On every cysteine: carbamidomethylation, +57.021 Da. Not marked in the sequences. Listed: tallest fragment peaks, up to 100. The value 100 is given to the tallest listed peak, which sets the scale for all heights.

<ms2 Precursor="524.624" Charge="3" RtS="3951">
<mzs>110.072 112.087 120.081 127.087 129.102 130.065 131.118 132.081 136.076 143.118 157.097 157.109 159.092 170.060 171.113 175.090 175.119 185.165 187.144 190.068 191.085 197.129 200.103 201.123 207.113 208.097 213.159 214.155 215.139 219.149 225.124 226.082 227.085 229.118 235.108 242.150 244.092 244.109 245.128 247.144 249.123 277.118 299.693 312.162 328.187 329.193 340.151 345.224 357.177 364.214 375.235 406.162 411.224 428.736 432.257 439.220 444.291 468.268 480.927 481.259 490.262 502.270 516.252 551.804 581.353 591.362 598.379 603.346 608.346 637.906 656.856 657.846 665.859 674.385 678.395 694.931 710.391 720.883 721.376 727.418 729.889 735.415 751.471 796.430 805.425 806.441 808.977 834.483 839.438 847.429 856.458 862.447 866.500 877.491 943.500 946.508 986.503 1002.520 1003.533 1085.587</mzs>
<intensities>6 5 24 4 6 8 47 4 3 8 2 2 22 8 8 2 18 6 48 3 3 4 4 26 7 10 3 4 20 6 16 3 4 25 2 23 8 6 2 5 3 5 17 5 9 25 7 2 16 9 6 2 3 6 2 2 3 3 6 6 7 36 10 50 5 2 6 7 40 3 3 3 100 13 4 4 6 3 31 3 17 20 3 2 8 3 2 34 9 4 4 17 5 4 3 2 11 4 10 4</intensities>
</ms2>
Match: LQDIVFEELRPGR (firm)
Chemical formula: C70H114N20O21
Calculated monoisotopic mass: 1570.8467 Da
Matched intensity: 57%
Bonds covered: 10 of 12
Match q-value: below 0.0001
Precursor neutral mass: 1570.850 Da
Stretches of unproven order: L9-R10, P11-G12
Peak annotations: imm(R-NH3) 112.087, imm(F) 120.081, y1-H2O 157.109, y1 175.119, int. IV-CO 185.165, int. DI-CO 201.123, int. IV 213.159, a2 214.155, int. VF-CO 219.149, b2-NH3 225.124, int. DI 229.118, b2 242.150, int. QD 244.092, int. VF 247.144, int. FE-CO 249.123, int. FE 277.118, y5++ 299.693, int. DIV 328.187, y3 329.193, b3-NH3 340.151, b3 357.177, y6++ 364.214, int. FEE 406.162, y7++ 428.736, y4-NH3 468.268, y8++ 502.270, y9++ 551.804, y5-NH3 581.353, y5 598.379, y10++ 608.346, y11-H2O++ 656.856, y11++ 665.859, y6-NH3 710.391, y12-H2O++ 720.883, y12-NH3++ 721.376, y6 727.418, y12++ 729.889, y7-NH3 839.438, y7 856.458, y8-NH3 986.503, y8 1003.533
Probably mixed in: WGMAIDLSR (2+), giving b2 244.109, y3 375.235, y4 490.262, y5 603.346, y6 674.385, y7 805.425, y8 862.447

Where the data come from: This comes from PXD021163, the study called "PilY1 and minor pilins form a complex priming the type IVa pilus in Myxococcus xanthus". Taxon: Myxococcus xanthus DK 1622. Experimental condition: strain: DK1622 derivative. Enzyme used for proteolysis: trypsin. Mass spectrometer: Q Exactive.